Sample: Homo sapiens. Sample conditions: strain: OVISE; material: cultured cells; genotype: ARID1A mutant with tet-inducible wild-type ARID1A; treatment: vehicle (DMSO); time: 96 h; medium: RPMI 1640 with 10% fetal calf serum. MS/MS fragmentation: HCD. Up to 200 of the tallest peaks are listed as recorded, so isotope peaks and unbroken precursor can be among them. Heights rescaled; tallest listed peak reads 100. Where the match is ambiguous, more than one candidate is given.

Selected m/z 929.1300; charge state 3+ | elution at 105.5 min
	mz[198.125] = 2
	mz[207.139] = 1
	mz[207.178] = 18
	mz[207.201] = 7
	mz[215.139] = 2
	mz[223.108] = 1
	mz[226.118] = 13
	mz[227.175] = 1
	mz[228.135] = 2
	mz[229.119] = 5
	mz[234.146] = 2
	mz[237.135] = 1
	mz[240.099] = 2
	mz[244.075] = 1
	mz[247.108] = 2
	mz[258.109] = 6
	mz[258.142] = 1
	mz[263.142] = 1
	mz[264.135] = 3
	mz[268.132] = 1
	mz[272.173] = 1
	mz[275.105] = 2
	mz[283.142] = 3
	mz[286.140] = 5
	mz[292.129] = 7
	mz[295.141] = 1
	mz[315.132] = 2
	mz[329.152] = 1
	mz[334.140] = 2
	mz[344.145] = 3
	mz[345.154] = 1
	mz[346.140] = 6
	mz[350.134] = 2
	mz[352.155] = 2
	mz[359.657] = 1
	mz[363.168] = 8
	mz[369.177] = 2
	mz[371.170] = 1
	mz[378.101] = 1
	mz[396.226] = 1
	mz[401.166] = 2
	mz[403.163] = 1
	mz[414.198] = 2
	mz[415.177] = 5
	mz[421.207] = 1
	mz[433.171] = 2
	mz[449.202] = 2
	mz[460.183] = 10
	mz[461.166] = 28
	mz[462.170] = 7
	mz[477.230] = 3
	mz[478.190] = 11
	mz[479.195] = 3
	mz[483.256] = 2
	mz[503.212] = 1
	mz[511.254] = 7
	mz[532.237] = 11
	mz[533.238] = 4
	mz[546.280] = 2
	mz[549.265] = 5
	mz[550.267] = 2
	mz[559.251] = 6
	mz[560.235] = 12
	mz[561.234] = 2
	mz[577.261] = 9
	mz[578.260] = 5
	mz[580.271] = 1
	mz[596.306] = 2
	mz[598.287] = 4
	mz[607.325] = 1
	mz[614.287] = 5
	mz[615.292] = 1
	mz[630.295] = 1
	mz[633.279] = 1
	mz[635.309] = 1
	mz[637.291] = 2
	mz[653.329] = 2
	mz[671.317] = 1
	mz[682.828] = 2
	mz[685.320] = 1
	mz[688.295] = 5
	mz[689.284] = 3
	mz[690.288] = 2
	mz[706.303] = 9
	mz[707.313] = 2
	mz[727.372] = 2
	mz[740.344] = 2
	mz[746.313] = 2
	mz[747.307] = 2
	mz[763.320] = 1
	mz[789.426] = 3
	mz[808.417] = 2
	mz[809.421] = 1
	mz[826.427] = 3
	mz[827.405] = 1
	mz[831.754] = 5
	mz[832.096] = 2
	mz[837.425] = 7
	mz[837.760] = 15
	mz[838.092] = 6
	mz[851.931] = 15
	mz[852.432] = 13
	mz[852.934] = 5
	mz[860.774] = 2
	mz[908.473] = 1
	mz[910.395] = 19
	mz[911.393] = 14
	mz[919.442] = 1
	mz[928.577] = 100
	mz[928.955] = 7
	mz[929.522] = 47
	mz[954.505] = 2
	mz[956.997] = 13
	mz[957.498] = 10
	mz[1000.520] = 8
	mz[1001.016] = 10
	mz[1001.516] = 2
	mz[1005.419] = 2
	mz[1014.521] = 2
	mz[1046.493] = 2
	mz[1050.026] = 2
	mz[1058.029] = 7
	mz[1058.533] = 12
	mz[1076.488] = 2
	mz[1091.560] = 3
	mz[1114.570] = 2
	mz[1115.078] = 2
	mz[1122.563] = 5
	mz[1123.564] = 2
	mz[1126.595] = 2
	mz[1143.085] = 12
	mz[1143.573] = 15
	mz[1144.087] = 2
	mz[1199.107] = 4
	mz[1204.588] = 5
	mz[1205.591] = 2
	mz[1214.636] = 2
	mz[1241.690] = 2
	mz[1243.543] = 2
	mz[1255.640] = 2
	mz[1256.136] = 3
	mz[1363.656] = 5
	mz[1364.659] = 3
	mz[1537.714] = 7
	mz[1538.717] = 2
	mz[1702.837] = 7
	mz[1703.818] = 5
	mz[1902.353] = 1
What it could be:
1) STSPQGLDSPLPLEGSGAHQVLHNESK 99%
Modified residues: none | Calculated mass: 2784.3678 Da | Precursor mass error: +0.1 ppm | Intensity explained: 28% | Bonds covered: 16 of 26 | Protein match: Protein FAM83H (FAM83H, Q6ZRV2) | Residues: 842-868 | Taxon: Homo sapiens | Observed mass: 2784.368 Da
Explained peaks: y2 at 234.15; y4 at 477.23; y5 at 614.29; y6 at 727.37; y7 at 826.43; y8 at 954.51; y9 at 1091.56; y9(2+) at 546.28; y13 at 1363.66; y16 at 1702.84; y16(2+) at 851.93; y17(2+) at 908.47; y18(2+) at 957.00; y19(2+) at 1000.52; y20(2+) at 1058.03; y21(2+) at 1114.57; y22(2+) at 1143.09; y24(2+) at 1255.64; y24(3+) at 837.43; y7-H2O at 808.42; b3-H2O at 258.11; b7-H2O at 653.33; TSP-H2O internal at 268.13; PQG internal at 283.14; TSP internal at 286.14; PQGL internal at 396.23; TSPQ internal at 414.20; PQGLD internal at 511.25; PQGLDS internal at 598.29; y5 13C at 615.29; y7-H2O 13C at 809.42; y24(3+) 13C at 837.76; y24(3+) 13C2 at 838.09; y16(2+) 13C at 852.43; y16(2+) 13C2 at 852.93; y18(2+) 13C at 957.50; y19(2+) 13C at 1001.02; y19(2+) 13C2 at 1001.52; y20(2+) 13C at 1058.53; y21(2+) 13C at 1115.08; y24(2+) 13C at 1256.14; y13 13C at 1364.66